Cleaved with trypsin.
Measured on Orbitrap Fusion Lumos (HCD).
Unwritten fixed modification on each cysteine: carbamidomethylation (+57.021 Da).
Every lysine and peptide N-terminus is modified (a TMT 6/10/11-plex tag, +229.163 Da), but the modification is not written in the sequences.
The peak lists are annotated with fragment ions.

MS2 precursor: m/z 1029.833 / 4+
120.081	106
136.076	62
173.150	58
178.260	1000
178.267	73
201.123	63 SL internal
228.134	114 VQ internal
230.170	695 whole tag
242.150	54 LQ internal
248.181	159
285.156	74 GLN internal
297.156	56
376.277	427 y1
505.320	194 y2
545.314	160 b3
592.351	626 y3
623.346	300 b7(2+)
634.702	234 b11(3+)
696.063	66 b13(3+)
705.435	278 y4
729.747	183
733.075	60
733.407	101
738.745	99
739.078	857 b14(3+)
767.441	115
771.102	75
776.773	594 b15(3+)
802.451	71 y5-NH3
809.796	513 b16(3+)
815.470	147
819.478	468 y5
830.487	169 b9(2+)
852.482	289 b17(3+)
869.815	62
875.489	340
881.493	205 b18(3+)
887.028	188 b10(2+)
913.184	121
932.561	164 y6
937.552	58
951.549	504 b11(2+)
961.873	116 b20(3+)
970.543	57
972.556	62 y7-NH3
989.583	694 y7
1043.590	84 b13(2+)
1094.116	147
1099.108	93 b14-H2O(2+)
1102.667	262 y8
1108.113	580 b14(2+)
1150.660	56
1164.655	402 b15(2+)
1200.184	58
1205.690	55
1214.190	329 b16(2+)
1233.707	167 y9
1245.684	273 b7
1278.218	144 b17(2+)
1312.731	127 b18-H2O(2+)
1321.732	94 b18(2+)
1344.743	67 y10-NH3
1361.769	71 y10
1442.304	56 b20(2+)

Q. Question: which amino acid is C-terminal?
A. K, lysine.

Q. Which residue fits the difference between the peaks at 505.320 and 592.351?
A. The distance between the peaks is 87.031, which fits the residue mass of serine (S), 87.032.

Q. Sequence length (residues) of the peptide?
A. 29 amino acid residues.

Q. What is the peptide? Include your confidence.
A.
1) SLDKNNDGKIEPSEIVQSLQMLGLNLSEK [firm, 99%]

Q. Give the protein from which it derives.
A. Mitochondrial adenyl nucleotide antiporter SLC25A24 (Slc25a24, A0A8C2MCZ0), residues 97 to 125; number of other genes with the same peptide: 1.

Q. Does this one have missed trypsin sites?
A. 2: after K4 and K9.

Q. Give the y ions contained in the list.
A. y1, y2, y3, y4, y5, y6, y7, y8, y9 and y10.